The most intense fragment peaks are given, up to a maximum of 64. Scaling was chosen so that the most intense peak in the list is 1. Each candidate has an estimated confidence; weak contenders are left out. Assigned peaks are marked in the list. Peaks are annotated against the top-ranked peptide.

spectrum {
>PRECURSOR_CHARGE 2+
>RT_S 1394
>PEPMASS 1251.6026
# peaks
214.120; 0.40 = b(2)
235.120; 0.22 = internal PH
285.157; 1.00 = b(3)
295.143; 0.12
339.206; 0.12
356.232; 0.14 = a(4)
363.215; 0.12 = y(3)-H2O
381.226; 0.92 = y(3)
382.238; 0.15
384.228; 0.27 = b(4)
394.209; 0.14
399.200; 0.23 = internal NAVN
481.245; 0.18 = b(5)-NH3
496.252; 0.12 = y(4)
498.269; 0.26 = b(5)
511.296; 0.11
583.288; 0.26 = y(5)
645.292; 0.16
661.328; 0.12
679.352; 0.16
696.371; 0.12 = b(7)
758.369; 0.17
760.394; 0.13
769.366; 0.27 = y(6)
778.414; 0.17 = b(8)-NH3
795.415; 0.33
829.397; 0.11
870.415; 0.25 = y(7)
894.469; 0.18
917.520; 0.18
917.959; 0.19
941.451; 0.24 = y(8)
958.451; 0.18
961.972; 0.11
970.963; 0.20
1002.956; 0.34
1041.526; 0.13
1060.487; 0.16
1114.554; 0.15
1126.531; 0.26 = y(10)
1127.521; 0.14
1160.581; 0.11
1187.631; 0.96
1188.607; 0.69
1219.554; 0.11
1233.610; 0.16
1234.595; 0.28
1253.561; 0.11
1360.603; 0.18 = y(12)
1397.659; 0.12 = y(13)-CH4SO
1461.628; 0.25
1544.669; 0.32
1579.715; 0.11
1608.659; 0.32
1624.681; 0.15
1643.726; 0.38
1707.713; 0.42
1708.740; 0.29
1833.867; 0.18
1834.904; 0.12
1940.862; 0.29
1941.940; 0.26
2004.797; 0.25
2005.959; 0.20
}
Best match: VNAVNPTVVM[+15.9949]TSM[+15.9949]GQATWSDPHK
Certainty: very high
Also possible: none close
Molecular formula: C106H168N30O36S2 | Monoisotopic mass: 2501.1679 Da | Precursor mass error: +9.1 ppm | Explained intensity: 37% | Cleavages seen: 13 of 22 | Protein match: L-xylulose reductase (DCXR, Q7Z4W1) | Protein positions: 174-196 | Observed mass: 2501.191 Da | Order taken from the database: V1-N2, P6-T7, V8-T11, S12-M13, G14-Q15, P21-K23

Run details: Sample: Homo sapiens. Experimental condition: material: kidney biopsy, formalin-fixed paraffin-embedded; clinical group: focal segmental glomerulosclerosis (children). The digestion used trypsin. MS2 spectra: HCD, acquired on Q Exactive HF.